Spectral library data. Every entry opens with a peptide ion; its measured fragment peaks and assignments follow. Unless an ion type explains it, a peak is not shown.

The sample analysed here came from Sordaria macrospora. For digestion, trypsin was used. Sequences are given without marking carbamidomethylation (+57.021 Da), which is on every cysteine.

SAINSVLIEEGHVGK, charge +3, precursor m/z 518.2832
110.0699 6 imm(H)
129.1024 8 y1-H2O
131.0814 81 a2
147.1128 6 y1
159.0763 41 b2
184.0721 5 internal-NS-H2O
185.1652 6 internal-VL-CO
187.1072 12 y2-NH3
199.1805 13 internal-LI-CO
202.0819 16 internal-NS
204.1342 14 y2
213.1599 6 internal-VL
227.1755 5 internal-LI
272.1603 7 b3
283.1403 16 internal-NSV-H2O
294.1551 5 internal-GHV
297.1549 14 internal-INS-H2O
300.1911 10 internal-SVL
301.1499 36 internal-NSV
303.2013 14 y3
315.1663 10 internal-INS
414.2333 16 internal-INSV
423.1977 6 internal-EGHV
440.2561 11 y4
453.1727 7 internal-EEGH
497.2832 23 y5
554.2935 6 b6-H2O
608.3138 7 y6-H2O
626.3240 32 y6
737.3560 26 y7-H2O
755.3678 96 y7
850.4409 5 y8-H2O
868.4490 95 y8
963.5171 8 y9-H2O
981.5378 100 y9
1080.6008 11 y10
1167.6337 14 y11
Certainty: 99%

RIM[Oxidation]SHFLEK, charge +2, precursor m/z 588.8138
84.0810 16 imm(K-NH3)
86.0972 7 imm(L/I)
101.1072 2 imm(K)
110.0718 2 imm(H)
120.0810 38 imm(F)
129.1024 31 y1-H2O
130.0863 16 y1-NH3
147.1130 32 y1
215.1403 2 internal-LE-CO
233.1648 6 internal-FL-CO
242.1981 16 a2
243.1326 3 internal-LE
258.1446 39 y2-H2O
261.1605 6 internal-FL
276.1548 32 y2
312.1563 2 b5-H2O^2
321.1631 29 b5^2
380.6986 18 y6^2
385.6913 2 b6-H2O^2
389.2391 20 y3
394.6966 48 b6^2
451.2391 20 b7^2
501.7625 4 y8-H2O^2
504.2606 3 b4
515.7589 22 b8^2
536.3085 9 y4
556.8153 100 precursor-CH4SO^2
577.3193 18 b5-CH4SO
613.3234 4 a5
641.3193 50 b5
724.3866 18 b6-CH4SO
760.3937 10 y6
788.3868 21 b6
837.4746 25 b7-CH4SO
901.4705 23 b7
966.5105 21 b8-CH4SO
1030.5049 18 b8
Certainty: 99%

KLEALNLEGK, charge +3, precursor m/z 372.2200
84.0450 1 imm(E-H2O)
84.0811 42 imm(K-NH3)
86.0968 100 imm(L/I)
87.0555 15 imm(N)
101.1074 3 a1
102.0549 5 imm(E)
129.1020 28 y1-H2O
130.0861 5 y1-NH3
147.1126 9 y1
186.1231 7 y2-H2O
187.1067 2 y2-NH3
200.1405 6 internal-LN-CO
204.1341 34 y2
215.1389 2 internal-LE-CO
225.1590 2 b2-NH3
228.1341 6 internal-LN
242.1857 4 b2
243.1331 4 internal-LE
314.1702 5 internal-LEA
315.1652 26 y3-H2O
333.1770 15 y3
353.2172 5 b3-H2O
414.2699 4 a4
424.2556 7 b4-H2O
425.2408 4 b4-NH3
442.2641 48 b4
446.2600 13 y4
543.2764 28 y5-NH3
555.3497 18 b5
560.3018 15 y5
652.3596 5 b6-NH3
656.3554 2 y6-NH3
669.3888 5 b6
Certainty: 99%

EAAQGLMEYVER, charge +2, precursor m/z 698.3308
101.0710 9 imm(Q)
102.0552 3 a1
115.0867 2 internal-AA-CO
136.0755 5 imm(Y)
143.0818 2 internal-AA
173.0924 9 a2
175.1190 16 y1
183.0760 10 b2-H2O
186.0867 1 internal-QG
200.1029 15 internal-AQ
201.0871 16 b2
254.1136 9 b3-H2O
257.1248 5 internal-AQG
271.1392 9 internal-AAQ
272.1229 3 b3
304.1617 6 y2
382.1699 5 b4-H2O
403.2286 7 y3
439.1916 14 b5-H2O
552.2770 3 b6-H2O
553.7687 6 y9-H2O^2
566.2914 23 y4
677.3224 1 y5-H2O
695.3318 23 y5
826.3744 60 y6
939.4561 20 y7
996.4812 100 y8
1107.5182 13 y9-NH3
1124.5364 16 y9
1178.5557 2 y10-NH3
1195.5854 10 y10
Certainty: 99%

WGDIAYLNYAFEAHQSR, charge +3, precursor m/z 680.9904
159.0918 99 imm(W)
175.1188 8 y1
201.1235 14 internal-DI-CO
207.1132 15 internal-AY-CO
228.1342 13 internal-LN
229.1178 4 internal-DI
235.1079 23 internal-AY
244.1087 7 b2
249.1602 8 internal-YL-CO
262.1512 5 y2
277.1196 4 internal-FE
277.1546 5 internal-YL
286.1405 14 internal-GDI
300.1555 5 internal-DIA
348.1930 4 internal-IAY
349.1507 9 internal-NYA
357.1774 9 internal-GDIA
359.1368 48 b3
390.2109 16 y3
473.2286 4 y8^2
527.2705 30 y4
581.2814 3 y5-NH3
598.3030 63 y5
727.3468 48 y6
841.9115 3 y14^2
874.4160 100 y7
928.4327 4 y8-NH3
945.4509 99 y8
1108.5110 51 y9
1222.5580 67 y10
1335.6288 13 y11
1498.7014 5 y12
Certainty: 99%